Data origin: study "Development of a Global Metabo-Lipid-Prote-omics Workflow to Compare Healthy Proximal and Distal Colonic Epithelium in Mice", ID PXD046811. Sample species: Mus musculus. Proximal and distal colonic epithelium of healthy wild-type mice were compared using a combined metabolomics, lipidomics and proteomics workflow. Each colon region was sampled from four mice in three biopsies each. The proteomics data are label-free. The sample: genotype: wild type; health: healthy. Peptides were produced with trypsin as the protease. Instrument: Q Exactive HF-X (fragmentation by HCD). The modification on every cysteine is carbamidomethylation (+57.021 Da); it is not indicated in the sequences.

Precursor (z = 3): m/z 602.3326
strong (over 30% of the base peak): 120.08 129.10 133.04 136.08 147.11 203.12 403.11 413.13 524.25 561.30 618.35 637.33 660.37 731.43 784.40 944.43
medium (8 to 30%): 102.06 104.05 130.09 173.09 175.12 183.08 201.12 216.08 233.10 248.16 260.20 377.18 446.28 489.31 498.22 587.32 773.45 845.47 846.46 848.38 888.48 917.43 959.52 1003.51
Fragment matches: 147.11 is y(1), 248.16 is y(2), 489.31 is y(4), 618.35 is y(5), 731.43 is y(6), 845.47 is y(7), 959.52 is y(8), 129.10 is y(1)-H2O, 130.09 is y(1)-NH3, 587.32 is b(5)-NH3, 102.06 is immonium E, 120.08 is immonium F
Sequence: QKISFLENNLEQLTK
Match confidence: 0.99
Chemical formula: C80H133N21O26
Calculated mass: 1803.9731 Da
Error: +1.6 ppm
Share of listed intensity explained: 34%
Observed mass: 1803.976 Da
Apparently also in the isolation window: EMCFLFSDR/2 at m/z 602.76, with 175.12 is y(1), 377.18 is y(3), 524.25 is y(4), 637.33 is y(5), 784.40 is y(6), 944.43 is y(7)